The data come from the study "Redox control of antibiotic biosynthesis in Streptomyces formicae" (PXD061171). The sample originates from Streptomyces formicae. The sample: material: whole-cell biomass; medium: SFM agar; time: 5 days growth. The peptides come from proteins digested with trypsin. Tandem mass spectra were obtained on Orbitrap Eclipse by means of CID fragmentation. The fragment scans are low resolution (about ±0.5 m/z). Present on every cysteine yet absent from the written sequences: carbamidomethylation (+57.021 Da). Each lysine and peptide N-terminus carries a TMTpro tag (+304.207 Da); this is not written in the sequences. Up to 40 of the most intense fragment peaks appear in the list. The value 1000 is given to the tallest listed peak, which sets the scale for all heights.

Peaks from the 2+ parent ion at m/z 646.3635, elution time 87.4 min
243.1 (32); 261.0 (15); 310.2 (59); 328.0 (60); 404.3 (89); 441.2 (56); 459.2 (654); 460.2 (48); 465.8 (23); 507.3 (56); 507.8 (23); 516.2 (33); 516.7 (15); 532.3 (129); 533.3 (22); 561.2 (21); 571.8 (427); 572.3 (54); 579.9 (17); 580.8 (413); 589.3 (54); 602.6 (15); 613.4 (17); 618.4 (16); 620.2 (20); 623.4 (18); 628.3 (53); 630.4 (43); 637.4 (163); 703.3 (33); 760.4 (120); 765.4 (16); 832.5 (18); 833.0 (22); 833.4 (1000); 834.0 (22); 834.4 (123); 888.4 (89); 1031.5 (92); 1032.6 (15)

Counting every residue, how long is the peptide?
Length: 10 residues.

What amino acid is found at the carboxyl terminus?
L/I, that is, leucine or isoleucine.

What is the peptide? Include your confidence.
VGAGPFPTEL
ID confidence: 99%
Not ruled out: -

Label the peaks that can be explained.
833.4 (b(6)) | 459.2 (y(4)) | 637.4 (parent-H2O^2) | 532.3 (b(3)) | 760.4 (y(7)) | 1031.5 (b(8)) | 888.4 (y(9)) | 404.3 (b(1)) | 441.2 (y(4)-H2O) | 572.3 (b(4)-NH3) | 589.3 (b(4)) | 460.2 (y(4) 13C) | 703.3 (y(6)) | 243.1 (y(2)-H2O) | 533.3 (b(3) 13C) | 561.2 (a(4)) | 1032.6 (b(8) 13C)

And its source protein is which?
Adenylosuccinate synthetase (purA, A0A291QCP7), residues 272 to 281.

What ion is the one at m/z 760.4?
m/z: 760.4 | Ion: y(7) | Description: the last 7 residues (GPFPTEL), charge 1+

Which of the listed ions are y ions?
y4, y6, y7 and y9.

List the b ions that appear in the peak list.
b1, b3, b4, b6 and b8.